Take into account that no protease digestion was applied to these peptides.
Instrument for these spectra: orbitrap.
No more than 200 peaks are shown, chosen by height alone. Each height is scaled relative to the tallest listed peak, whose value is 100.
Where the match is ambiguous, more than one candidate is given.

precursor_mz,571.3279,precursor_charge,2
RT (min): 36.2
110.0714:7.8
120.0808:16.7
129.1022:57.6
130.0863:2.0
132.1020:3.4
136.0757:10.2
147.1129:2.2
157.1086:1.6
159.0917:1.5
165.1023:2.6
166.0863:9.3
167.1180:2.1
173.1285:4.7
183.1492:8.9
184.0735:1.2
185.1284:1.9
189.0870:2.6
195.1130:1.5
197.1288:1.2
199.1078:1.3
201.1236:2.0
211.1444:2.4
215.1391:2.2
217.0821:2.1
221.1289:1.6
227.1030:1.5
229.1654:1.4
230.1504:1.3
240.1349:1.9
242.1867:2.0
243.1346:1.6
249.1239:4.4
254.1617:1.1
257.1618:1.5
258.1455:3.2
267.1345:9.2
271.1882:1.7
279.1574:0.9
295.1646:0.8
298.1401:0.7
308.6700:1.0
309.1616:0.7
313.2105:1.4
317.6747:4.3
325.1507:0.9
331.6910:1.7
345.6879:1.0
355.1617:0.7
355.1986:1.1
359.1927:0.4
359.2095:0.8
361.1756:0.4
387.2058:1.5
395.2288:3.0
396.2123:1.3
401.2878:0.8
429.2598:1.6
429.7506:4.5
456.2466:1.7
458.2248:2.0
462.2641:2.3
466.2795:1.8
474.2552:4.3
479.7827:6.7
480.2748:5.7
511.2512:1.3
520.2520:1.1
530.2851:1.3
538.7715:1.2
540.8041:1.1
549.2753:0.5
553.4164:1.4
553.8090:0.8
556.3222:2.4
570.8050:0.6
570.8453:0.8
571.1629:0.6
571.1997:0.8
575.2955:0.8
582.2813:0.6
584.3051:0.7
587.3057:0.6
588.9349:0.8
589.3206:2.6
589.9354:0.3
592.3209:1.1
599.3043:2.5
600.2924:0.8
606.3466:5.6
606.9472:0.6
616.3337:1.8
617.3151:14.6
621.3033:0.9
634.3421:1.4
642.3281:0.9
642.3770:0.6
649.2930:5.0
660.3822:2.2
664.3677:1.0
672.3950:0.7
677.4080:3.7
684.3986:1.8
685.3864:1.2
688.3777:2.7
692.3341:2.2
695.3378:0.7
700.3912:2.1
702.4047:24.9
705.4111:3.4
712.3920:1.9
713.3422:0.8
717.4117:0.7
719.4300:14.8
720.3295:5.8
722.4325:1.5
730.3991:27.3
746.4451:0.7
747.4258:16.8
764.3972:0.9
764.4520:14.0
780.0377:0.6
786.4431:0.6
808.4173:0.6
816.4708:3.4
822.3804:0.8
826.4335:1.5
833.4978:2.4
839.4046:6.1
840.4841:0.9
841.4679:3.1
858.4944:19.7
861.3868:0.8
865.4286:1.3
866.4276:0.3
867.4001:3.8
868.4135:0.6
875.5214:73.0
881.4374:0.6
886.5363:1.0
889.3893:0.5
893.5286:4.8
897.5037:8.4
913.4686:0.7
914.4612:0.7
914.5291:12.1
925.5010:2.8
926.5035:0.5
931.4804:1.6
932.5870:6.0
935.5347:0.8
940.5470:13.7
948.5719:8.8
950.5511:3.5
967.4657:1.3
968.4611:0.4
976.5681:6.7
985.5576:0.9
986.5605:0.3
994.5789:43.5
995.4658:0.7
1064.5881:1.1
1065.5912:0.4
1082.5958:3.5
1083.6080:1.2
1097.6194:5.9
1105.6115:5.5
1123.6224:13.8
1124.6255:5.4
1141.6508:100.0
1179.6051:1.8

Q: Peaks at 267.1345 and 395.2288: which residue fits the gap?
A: The residue matching the gap of 128.0943 is lysine (K), residue mass 128.0950.

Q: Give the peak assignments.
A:
- 166.0863: y1 +F
- 267.1345: y2 +T
- 395.2288: y3 +K
- 313.2105: b2 +RR
- 634.3421: b5 +FSS
- 317.6747: b5^2
- 747.4258: b6 +L
- 875.5214: b7 +K
- 976.5681: b8 +T
- 249.1239: y2-H2O
- 664.3677: y6-H2O
- 530.2851: b4-NH3
- 616.3337: b5-H2O
- 617.3151: b5-NH3
- 308.6700: b5-H2O^2
- 309.1616: b5-NH3^2
- 730.3991: b6-NH3
- 858.4944: b7-NH3
- 429.2598: b7-H2O^2
- 429.7506: b7-NH3^2
- 479.7827: b8-H2O^2
- 480.2748: b8-NH3^2
- 606.3466: a5
- 719.4300: a6
- 948.5719: a8
- 1141.6508: p
- 120.0808: F immonium

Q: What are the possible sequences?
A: RRFSSLKTF - 0.99

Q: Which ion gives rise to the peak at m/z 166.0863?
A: Identity of m/z 166.0863: y1 - the last residue (F), charge 1+.

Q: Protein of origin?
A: SUN domain-containing protein 2 (SUN2, Q9UH99), residues 205 to 213.

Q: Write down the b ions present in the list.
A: b2, b5, b6, b7 and b8.

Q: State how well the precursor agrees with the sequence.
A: Calculation gives m/z 571.3275, hence an error of +0.8 ppm.